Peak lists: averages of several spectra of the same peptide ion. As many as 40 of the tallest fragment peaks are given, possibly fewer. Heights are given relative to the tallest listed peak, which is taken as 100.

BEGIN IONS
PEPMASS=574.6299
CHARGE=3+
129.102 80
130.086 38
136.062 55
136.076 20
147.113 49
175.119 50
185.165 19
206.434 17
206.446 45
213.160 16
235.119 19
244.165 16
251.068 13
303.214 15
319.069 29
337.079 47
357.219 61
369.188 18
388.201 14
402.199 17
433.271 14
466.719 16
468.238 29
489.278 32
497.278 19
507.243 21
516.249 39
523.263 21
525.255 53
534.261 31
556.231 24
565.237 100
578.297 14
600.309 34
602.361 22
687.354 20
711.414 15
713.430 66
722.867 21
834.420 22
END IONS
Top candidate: KDRHEHELVTQAMK
P(correct): 0.99
PTMs: none
Molecular formula: C72H120N24O23S
Source protein: Isochorismate synthase EntC (entC, P0AEJ2)
Position in protein: 237-250
Organism: Escherichia coli
Residues the ladder does not order: K1-H6, T10-Q11
Fragment ions:
mz,ion
129.102,y1-H2O
130.086,y1-NH3
147.113,y1
402.199,b6++
466.719,b7++
523.263,b8++
578.297,y5
687.354,b11++
722.867,b12++

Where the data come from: The sample originates from Escherichia coli. MS2 fragmentation method: HCD.